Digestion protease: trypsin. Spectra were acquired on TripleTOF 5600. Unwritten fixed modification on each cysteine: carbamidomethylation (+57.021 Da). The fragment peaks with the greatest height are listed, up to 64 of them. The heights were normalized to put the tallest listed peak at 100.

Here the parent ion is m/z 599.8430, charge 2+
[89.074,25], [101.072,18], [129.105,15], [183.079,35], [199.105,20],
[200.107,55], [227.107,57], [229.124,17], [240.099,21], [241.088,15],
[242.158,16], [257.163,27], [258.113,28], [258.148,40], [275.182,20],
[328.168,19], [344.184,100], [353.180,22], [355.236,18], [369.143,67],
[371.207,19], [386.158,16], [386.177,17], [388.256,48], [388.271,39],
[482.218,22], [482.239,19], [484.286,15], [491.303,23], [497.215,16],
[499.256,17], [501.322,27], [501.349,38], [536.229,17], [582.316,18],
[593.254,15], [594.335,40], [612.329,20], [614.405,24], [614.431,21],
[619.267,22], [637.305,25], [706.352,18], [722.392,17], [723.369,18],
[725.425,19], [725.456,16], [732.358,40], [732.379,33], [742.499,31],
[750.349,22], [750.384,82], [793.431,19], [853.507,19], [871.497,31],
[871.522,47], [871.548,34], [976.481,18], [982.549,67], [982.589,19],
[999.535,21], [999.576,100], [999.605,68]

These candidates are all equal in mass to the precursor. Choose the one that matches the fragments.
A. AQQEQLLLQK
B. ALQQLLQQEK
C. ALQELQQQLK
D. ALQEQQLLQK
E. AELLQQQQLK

A, i.e. AQQEQLLLQK. Matched ions (b and y): 6 for A, 0 for B, 1 for C, 2 for D and 1 for E.

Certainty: high
Fragment ions: immonium Q 101.07; y1-H2O 129.11; b2-NH3 183.08; b2 200.11; y2-H2O 257.16; y2-NH3 258.15; b3 328.17; int QLL 355.24; y3 388.26; y8-H2O++ 491.30; int QEQL 499.26; y4 501.35; y5 614.43; y6-NH3 725.46; y6 742.50; b7-H2O 793.43; y7-H2O 853.51; y7 871.52; y8-NH3 982.55; y8 999.58